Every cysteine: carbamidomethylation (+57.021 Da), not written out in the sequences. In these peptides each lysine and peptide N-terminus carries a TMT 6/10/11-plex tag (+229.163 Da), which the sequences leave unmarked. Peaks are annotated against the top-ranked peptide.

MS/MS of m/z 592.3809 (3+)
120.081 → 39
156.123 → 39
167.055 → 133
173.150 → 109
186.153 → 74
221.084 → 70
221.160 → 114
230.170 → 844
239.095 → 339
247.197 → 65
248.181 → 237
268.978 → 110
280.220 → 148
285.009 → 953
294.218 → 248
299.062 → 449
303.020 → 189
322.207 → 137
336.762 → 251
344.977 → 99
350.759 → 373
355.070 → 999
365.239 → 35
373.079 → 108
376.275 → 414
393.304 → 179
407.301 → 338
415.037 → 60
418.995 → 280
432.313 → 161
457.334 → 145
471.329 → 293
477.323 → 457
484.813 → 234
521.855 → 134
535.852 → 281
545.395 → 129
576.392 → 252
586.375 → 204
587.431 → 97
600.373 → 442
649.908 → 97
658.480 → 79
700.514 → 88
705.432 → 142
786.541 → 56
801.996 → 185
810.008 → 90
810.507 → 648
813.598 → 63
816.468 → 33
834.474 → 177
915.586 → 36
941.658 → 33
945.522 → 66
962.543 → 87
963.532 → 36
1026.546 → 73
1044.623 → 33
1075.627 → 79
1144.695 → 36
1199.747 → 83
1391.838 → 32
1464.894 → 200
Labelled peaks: {"y1": 376.275, "y2": 477.323, "y3": 576.392, "y4": 705.432, "y5": 834.474, "y6": 962.543, "y7": 1075.627, "b1": 587.431, "b1++": 294.218, "b2": 700.514, "b2++": 350.759, "b3": 813.598, "b3++": 407.301, "b4": 941.658, "b4++": 471.329, "b5++": 535.852, "b6": 1199.747, "b6++": 600.373, "b7++": 649.908, "y5-H2O": 816.468, "y6-NH3": 945.522, "p-H2O+++": 586.375, "cleaved tag": 230.170}
Suggested sequence: KLLQEEVTK
Est. probability: 0.99
Modifications: only the fixed ones | Explained intensity: 41% | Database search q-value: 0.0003 | Source protein: Periostin (POSTN, Q15063) | Residues: 778-786 | Protein's organism: Homo sapiens

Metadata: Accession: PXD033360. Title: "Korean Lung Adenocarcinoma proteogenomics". Taxonomy: Homo sapiens. The sample: material: lung tissue; clinical group: never-smoker lung adenocarcinoma without EGFR or ALK alteration; extract: tryptic peptides, high-pH reversed-phase fraction, global proteome; fraction: 14. Proteins were proteolysed with trypsin. Acquisition: HCD on Q Exactive.